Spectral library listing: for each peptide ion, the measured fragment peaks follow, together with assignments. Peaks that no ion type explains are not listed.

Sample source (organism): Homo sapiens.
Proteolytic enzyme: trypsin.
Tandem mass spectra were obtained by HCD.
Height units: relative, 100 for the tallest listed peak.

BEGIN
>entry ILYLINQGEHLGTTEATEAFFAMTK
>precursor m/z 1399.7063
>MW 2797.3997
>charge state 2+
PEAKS
1940.90:6.3 y18
1754.84:10.9 y16
1617.78:10.7 y15
1504.69:28.9 y14
1447.67:5.8 y13
1391.20:16.7 p-NH3 2+
1390.70:7.9 p-H2O 2+
1351.74:6.6 b12
1346.63:7.4 y12
1294.71:18.8 b11
1287.12:9.9 y23 2+ iso1
1286.62:5.4 y23 2+
1266.72:5.3 a11
1245.58:5.5 y11
1205.09:5.5 y22 2+
1181.63:24.8 b10
1153.63:8.6 a10
1116.54:10.2 y10
1092.00:9.8 y20 2+
1045.49:9.8 y9
1028.02:6.1 b19 2+
983.50:5.7 b18-H2O 2+
944.45:7.9 y8
858.50:7.5 b7
815.41:19.8 y7
744.37:27.0 y6
616.41:12.6 b5
597.30:41.7 y5
588.41:5.3 a5
503.32:55.0 b4
475.33:22.0 a4
450.24:44.5 y4
390.24:100.0 b3
379.20:36.3 y3
366.18:10.8 int(AFF)
302.13:6.9 int(TEA)
277.15:19.3 int(LY)
249.16:9.1 int(LY-CO)
248.16:33.2 y2
230.15:8.4 y2-H2O
227.17:42.3 b2
199.18:17.0 a2
147.11:11.8 y1
136.08:19.1 imm Y
130.09:5.6 y1-NH3
129.10:9.3 y1-H2O
120.08:12.5 imm F
END
Confidence: confident

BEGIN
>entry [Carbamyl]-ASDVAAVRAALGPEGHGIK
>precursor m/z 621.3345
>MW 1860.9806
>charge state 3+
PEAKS
955.49:6.8 b10
874.48:38.7 y18 2+
865.47:8.8 y18-H2O 2+
830.96:25.4 y17 2+
794.41:13.7 y8
773.45:26.7 y16 2+
737.38:7.9 y7
723.91:100.0 y15 2+
714.90:7.9 y15-H2O 2+
688.39:35.9 y14 2+
652.87:13.3 y13 2+
603.34:6.7 y12 2+
487.21:3.5 b5
416.18:9.9 b4
397.71:8.3 y8 2+
388.18:4.2 a4
369.20:10.1 y7 2+
317.22:8.9 y3
317.11:26.9 b3
299.10:15.4 b3-H2O
260.20:3.6 y2
202.08:6.8 b2
184.07:3.2 b2-H2O
171.11:7.2 int(VA)
147.11:28.1 y1
143.12:14.7 int(VA-CO)
130.09:12.9 y1-NH3
129.10:28.2 y1-H2O
115.05:34.2 b1
110.07:10.9 imm H
102.06:6.7 imm E
END
Confidence: confident